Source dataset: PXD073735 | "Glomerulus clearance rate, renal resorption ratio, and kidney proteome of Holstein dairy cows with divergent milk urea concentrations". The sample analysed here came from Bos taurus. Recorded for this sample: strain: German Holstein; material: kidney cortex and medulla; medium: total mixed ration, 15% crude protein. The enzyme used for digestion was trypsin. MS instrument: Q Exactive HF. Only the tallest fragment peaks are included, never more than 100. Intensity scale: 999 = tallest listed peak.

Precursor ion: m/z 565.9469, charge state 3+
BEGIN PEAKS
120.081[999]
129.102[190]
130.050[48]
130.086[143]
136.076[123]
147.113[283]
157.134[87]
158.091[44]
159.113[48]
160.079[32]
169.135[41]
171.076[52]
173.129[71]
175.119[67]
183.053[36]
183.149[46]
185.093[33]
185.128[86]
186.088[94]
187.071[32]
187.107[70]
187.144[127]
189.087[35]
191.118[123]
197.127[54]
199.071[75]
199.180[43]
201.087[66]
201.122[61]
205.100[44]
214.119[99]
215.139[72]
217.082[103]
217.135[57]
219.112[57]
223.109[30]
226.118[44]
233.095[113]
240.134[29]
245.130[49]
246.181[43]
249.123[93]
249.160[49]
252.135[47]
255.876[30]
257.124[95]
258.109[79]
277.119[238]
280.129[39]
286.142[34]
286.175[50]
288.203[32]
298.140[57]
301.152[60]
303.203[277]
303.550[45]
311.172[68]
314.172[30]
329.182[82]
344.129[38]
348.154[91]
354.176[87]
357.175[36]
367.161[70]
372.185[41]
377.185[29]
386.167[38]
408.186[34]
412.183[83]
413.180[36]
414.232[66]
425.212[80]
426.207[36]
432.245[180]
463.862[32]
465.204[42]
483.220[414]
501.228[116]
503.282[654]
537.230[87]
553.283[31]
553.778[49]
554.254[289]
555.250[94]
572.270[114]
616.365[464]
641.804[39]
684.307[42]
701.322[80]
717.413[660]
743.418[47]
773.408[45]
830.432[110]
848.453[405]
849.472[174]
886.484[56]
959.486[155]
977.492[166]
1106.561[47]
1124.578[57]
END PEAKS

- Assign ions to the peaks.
  y1 (147.113), y2 (246.181), y3 (303.203), y4 (432.245), y5 (503.282), y6 (616.365), y7 (717.413), y8 (848.453), y9 (977.492), b2 (217.082), b5 (501.228), b6 (572.270), y1-H2O (129.102), y1-NH3 (130.086), y3-NH3 (286.175), y4-H2O (414.232), y9-H2O (959.486), y10-H2O (1106.561), y10-H2O^2+ (553.778), b2-H2O (199.071), b3-H2O (298.140), b4-H2O (412.183), b5-H2O (483.220), b6-H2O (554.254), b7-H2O (701.322), a2 (189.087), internal LA-CO (157.134), internal NA-CO (158.091), internal SV-CO (159.113), internal LA (185.128), internal NA (186.088), internal EG (187.071), internal SV (187.107), internal TL-CO (187.144), internal AF-CO (191.118), internal TL-H2O (197.127), internal AE (201.087), internal MT-CO (205.100), internal VN (214.119), internal TL (215.139), internal AF (219.112), internal MT (233.095), internal FE-CO (249.123), internal NAA (257.124), internal AEG (258.109), internal FE (277.119), internal EGV (286.142), internal SVN (301.152), internal LAE (314.172), internal AFE (348.154), internal AEGV (357.175), internal SVNA (372.185), F immonium (120.081)

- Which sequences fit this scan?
  ESVNAAFEMTLAEGVK 99%